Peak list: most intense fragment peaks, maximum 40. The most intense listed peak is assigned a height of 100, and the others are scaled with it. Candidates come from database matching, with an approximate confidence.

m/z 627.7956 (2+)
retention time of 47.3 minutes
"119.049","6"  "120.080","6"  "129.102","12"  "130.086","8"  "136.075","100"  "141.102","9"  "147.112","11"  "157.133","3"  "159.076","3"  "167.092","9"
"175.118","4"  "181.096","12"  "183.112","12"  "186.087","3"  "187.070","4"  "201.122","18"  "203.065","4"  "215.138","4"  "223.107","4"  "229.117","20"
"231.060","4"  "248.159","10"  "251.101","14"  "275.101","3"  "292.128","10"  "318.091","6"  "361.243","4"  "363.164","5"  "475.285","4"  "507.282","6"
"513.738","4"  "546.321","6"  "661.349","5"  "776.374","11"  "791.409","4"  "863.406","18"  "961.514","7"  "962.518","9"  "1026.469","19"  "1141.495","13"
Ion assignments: y1 +K = 147.11; y2 +T = 248.16; y3 +L = 361.24; y4 +N = 475.29; y5 +A = 546.32; y6 +D = 661.35; y7 +D = 776.37; y8 +S = 863.41; y9 +Y = 1026.47; y9^2 = 513.74; y10 +D = 1141.50; b2 +ID = 229.12; y1-18 = 129.10; y1-17 = 130.09; a2 = 201.12; int. DA-28 = 159.08; int. AN = 186.09; int. DA = 187.07; int. SD = 203.07; int. LT = 215.14; int. YS-28 = 223.11; int. DD = 231.06; int. YS = 251.10; int. SDD = 318.09; immonium Y = 136.08
Likeliest peptide: IDYSDDANLTK (99%)
Formula: C53H83N13O22; Mass error: -0.7 ppm; Backbone bonds with an ion: 10 of 10; Measured neutral mass: 1253.577 Da; Order not shown by the fragments: none

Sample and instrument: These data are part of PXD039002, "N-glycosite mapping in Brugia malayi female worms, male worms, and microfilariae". Sampled organism(s): Brugia malayi. Sample details: material: microfilariae; time: microfilariae; treatment: PNGase F deglycosylation in 18O water; extract: total tryptic peptides (no enrichment). Proteins were cut into peptides with trypsin. Instrument = Q Exactive; fragmentation = HCD.